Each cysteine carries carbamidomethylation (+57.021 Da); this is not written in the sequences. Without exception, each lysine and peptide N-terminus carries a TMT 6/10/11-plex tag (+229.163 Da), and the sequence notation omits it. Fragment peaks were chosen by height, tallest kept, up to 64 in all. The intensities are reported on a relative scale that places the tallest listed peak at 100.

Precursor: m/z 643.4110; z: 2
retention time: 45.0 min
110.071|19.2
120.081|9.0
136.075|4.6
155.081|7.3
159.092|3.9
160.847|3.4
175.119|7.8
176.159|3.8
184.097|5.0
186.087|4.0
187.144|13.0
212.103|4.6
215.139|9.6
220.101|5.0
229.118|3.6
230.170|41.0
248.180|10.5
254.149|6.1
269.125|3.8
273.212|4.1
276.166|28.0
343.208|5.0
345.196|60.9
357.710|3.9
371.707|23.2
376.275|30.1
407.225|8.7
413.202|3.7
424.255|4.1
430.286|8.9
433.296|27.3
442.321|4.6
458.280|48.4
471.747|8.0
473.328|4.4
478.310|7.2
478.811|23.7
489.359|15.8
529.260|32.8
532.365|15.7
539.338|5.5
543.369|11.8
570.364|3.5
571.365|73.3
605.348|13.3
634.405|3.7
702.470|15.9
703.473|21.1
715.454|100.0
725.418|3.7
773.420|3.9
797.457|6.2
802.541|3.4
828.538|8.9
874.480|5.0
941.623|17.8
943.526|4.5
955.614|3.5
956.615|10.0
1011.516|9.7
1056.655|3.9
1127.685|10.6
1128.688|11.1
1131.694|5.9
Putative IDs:
#1 DLIPELK (prob. 0.60)
#2 DLLPEIK (prob. 0.40)
I/L variants: identical fragment masses.
Precursor neutral mass: 1284.807 Da
Interpreted peaks, taking the likeliest candidate:
* 715.454 = y4
* 571.365 = b3
* 345.196 = b1
* 458.280 = b2
* 230.170 = intact tag
* 376.275 = y1
* 941.623 = y6
* 489.359 = y2
* 543.369 = a3
* 430.286 = a2
* 828.538 = y5
* 797.457 = b5
* 634.405 = precursor-18^2+

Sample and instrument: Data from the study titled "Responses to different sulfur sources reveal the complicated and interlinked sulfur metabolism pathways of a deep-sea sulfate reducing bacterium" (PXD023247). Species sampled: Oceanidesulfovibrio marinus. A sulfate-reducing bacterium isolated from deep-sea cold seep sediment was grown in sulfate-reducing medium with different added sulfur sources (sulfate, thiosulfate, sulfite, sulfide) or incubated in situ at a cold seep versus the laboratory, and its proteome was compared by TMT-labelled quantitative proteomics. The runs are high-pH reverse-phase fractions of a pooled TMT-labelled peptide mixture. Conditions of this sample: run type: fraction series; strain: CS1; material: cells. Proteolysis: trypsin. Instrument: Q Exactive Plus, HCD.